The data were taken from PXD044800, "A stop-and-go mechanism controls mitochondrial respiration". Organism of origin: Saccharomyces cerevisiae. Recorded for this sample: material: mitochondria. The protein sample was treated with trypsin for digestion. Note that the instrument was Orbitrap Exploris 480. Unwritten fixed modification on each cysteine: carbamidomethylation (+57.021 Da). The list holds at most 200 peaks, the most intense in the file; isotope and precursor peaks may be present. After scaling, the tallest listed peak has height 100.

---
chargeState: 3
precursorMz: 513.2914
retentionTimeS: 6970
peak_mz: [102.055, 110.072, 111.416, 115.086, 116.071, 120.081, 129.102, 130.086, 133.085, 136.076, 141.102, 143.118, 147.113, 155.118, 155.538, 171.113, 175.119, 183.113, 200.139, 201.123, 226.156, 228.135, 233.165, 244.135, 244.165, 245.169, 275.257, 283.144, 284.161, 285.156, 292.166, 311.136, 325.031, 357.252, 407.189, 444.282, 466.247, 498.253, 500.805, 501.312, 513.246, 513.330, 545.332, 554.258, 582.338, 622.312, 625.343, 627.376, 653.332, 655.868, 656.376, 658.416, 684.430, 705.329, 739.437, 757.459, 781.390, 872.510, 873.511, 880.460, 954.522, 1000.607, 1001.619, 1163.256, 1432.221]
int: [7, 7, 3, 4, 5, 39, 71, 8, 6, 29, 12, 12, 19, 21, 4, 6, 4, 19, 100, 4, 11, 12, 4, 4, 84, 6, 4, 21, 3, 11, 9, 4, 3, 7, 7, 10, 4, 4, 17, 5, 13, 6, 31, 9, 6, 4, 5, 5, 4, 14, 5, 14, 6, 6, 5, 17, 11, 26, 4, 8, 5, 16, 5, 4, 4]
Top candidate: NIFYKDVLTSLPK
Match probability: 99%
Lower-ranked matches: none
Modified residues: none; Molecular formula: C73H116N16O20; Precursor mass error: -1.8 ppm; Share of listed intensity explained: 70%; Bond coverage: 11 of 12; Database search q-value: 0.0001; Source protein: MIOREX complex component 9 (MRX9, Q07349); Location: 178-190; Organism: Saccharomyces cerevisiae; Measured neutral mass: 1536.852 Da
Ion assignments: 120.081: Imm-F; 129.102: y1-H2O; 130.086: y1-NH3; 136.076: Imm-Y; 147.113: y1; 183.113: int. SL-H2O; 200.139: a2; 201.123: int. SL; 226.156: y2-H2O; 228.135: b2; 244.165: y2; 245.169: y2 iso1; 292.166: int. YK; 357.252: y3; 444.282: y4; 500.805: y9++; 545.332: y5; 554.258: int. FYKD; 582.338: y10++; 655.868: y11++; 658.416: y6; 781.390: b6; 872.510: y8; 873.511: y8 iso1; 880.460: b7; 1000.607: y9; 1001.619: y9 iso1